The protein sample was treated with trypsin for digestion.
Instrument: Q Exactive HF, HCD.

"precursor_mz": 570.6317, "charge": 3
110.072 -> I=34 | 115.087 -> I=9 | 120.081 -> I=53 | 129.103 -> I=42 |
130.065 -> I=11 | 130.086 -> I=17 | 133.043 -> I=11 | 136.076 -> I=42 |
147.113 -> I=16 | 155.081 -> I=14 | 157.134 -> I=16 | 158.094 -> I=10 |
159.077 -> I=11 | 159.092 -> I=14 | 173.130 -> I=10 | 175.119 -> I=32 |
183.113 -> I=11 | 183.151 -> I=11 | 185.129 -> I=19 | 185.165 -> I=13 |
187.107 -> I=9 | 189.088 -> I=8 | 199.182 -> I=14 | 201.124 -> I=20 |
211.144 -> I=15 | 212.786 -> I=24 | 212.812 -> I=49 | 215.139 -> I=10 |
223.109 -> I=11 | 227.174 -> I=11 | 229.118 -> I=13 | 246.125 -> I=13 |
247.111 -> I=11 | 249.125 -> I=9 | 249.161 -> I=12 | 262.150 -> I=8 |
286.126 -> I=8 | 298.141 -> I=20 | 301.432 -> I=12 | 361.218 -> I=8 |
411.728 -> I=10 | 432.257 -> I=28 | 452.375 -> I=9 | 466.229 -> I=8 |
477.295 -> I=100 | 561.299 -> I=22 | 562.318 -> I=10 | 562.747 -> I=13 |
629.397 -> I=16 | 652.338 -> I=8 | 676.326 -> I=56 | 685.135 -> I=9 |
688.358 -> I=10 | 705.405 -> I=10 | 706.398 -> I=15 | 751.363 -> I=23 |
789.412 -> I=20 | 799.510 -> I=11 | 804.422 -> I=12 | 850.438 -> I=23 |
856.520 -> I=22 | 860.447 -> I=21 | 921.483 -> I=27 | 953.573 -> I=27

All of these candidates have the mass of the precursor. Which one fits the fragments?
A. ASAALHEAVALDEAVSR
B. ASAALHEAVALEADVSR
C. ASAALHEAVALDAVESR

Answer A: ASAALHEAVALDEAVSR. A count of matched b and y ions gives 12 for A, 10 for B and 10 for C.

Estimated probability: 0.99
Peaks accounted for: 175.119 (y1) | 262.150 (y2) | 361.218 (y3) | 432.257 (y4) | 561.299 (y5) | 676.326 (y6) | 789.412 (y7) | 860.447 (y8) | 159.077 (b2) | 751.363 (b8) | 850.438 (b9) | 921.483 (b10) | 158.094 (y1-17) | 110.072 (immonium H)